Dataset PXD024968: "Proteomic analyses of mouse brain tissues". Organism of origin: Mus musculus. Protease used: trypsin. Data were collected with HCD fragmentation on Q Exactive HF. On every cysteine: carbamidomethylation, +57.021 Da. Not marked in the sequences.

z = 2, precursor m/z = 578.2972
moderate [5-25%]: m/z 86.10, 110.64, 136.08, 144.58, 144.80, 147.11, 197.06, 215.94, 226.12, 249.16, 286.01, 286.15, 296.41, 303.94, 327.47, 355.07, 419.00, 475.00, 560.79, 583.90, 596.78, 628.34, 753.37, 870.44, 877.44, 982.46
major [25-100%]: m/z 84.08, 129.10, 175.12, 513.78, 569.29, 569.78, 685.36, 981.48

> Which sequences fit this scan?
ERNAGPQIDR
Assignment confidence: 0.99

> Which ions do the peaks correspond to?
86.10 Imm-L/I
175.12 y1
286.15 b2
513.78 y9^2+
569.29 p-18^2+
569.78 p-17^2+
628.34 y5
685.36 y6
753.37 b7
870.44 y8
981.48 b9

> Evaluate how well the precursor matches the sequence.
Against the calculated m/z of 578.2969, the error is +0.5 ppm.